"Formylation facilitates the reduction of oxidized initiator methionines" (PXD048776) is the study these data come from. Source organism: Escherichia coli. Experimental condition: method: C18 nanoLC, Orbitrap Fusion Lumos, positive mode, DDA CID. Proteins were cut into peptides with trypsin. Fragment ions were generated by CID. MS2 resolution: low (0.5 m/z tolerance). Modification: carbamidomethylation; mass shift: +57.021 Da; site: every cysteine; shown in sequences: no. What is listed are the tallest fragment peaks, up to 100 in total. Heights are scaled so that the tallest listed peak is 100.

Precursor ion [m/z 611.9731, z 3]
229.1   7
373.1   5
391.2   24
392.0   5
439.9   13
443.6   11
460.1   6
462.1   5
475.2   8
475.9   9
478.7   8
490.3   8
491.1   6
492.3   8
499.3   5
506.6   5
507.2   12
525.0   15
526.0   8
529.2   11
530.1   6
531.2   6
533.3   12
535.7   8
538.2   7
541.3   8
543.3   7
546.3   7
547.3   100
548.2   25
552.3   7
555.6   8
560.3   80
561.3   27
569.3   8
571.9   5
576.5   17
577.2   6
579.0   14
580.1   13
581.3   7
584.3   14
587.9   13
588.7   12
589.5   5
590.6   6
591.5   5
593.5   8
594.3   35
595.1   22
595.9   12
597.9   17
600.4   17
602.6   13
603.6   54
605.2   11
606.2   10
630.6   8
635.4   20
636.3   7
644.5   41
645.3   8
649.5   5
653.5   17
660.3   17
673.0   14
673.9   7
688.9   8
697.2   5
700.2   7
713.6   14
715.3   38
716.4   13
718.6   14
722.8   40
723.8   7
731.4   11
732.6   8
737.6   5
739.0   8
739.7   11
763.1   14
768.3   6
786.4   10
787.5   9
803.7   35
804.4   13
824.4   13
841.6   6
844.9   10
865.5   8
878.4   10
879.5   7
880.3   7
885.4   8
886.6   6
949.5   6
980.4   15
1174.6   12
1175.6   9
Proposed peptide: DLTQAWAVAM(ox)ALGVEDK
Confidence: 99%
Other possibilities: n/a
Formula: C80H128N20O27S
Error: -0.2 ppm
Share of listed intensity explained: 49%
Protein's organism: Escherichia coli
Neutral mass: 1832.897 Da
Fragment assignments:
547.3: y_5
560.3: y_11(2+)
644.5: b_12(2+)
722.8: b_14(2+)
715.3: b_6
803.7: y_15(2+)
548.2: y_5+i
391.2: y_3
635.4: b_12-H2O(2+)
660.3: y_6
653.5: y_12(2+)
525.0: y_10(2+)
579.0: b_11-H2O(2+)
673.0: b_13(2+)
587.9: b_11(2+)
439.9: y_8(2+)
716.4: b_6+i
1174.6: b_11
443.6: b_8(2+)
529.2: b_5
731.4: y_7
786.4: b_7
878.4: y_8
1175.6: b_11+i
475.2: y_9(2+)
688.9: y_13(2+)
490.3: y_4
885.4: b_8
879.5: y_8+i
229.1: b_2
949.5: y_9
768.3: b_7-H2O
373.1: y_3-H2O
697.2: b_6-H2O